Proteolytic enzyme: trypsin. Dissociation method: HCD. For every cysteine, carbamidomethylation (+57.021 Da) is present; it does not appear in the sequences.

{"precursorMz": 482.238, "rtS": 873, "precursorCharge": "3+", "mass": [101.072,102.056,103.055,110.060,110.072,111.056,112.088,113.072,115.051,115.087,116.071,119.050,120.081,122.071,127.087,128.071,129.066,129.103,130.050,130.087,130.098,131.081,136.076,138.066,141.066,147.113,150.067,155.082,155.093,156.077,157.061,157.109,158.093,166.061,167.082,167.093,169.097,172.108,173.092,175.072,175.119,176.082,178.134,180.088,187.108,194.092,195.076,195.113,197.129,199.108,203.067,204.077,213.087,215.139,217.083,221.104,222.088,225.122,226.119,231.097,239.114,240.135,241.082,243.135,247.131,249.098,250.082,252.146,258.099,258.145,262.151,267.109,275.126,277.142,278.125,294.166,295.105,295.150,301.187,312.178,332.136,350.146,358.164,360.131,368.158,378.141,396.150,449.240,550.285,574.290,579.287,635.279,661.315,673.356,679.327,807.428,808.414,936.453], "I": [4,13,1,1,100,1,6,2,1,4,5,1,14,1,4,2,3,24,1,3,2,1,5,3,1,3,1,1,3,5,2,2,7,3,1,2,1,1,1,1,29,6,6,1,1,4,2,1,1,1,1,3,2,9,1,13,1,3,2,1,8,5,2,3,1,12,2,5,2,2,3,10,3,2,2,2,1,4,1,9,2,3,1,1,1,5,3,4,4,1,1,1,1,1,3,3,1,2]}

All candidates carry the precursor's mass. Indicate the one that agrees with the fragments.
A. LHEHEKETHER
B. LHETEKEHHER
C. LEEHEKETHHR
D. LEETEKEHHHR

Choice C, LEEHEKETHHR.

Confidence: 0.99
Matched peaks:
175.119	y1
312.178	y2
449.240	y3
225.122	y3(2+)
550.285	y4
679.327	y5
807.428	y6
243.135	b2
157.109	y1-18
158.093	y1-17
294.166	y2-18
295.150	y2-17
661.315	y5-18
215.139	a2
213.087	internal ET-18
221.104	internal TH-18
231.097	internal ET
239.114	internal TH
240.135	internal EK-18
247.131	internal HH-28
249.098	internal EH-18
258.145	internal EK
267.109	internal EH
275.126	internal HH
350.146	internal ETH-18
368.158	internal ETH
378.141	internal EEH-18
396.150	internal EEH
102.056	E immonium
110.072	H immonium
112.088	R-17 immonium